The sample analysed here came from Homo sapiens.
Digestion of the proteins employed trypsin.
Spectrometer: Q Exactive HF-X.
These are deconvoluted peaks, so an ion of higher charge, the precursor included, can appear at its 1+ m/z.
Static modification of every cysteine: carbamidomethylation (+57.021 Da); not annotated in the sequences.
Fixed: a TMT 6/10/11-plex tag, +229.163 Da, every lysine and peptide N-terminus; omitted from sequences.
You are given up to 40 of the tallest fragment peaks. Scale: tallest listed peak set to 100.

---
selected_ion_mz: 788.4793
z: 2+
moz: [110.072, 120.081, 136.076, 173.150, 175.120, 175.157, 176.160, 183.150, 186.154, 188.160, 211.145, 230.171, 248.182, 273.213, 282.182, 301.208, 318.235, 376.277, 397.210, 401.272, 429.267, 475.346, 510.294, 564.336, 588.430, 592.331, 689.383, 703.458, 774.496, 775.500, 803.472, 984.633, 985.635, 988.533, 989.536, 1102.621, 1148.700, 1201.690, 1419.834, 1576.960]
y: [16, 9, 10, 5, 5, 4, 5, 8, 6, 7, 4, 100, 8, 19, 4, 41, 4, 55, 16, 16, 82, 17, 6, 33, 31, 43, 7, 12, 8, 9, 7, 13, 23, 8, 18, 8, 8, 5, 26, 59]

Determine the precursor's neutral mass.
It is 1574.944 Da, since (m/z − 1.00728) × 2 gives that value.

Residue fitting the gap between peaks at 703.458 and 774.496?
That is a gap of 71.038, so it matches alanine (A) (residue mass 71.037).

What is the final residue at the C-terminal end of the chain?
K, lysine.

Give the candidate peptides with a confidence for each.
AQYPIADLVK - firm, 99%

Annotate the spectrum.
Imm-Y: 136.076
int. PI-CO: 183.150
int. PI: 211.145
tag ion: 230.171
a1: 273.213
int. PIA: 282.182
b1: 301.208
y1: 376.277
int. PIAD: 397.210
a2: 401.272
b2: 429.267
y2: 475.346
int. PIADL: 510.294
a3: 564.336
y3: 588.430
b3: 592.331
b4: 689.383
y4: 703.458
y5: 774.496
y7: 984.633
b7: 988.533

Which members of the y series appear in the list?
y1, y2, y3, y4, y5 and y7.

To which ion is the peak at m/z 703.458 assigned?
That's y4 at m/z 703.458, in other words the last 4 residues (DLVK), charge 1+.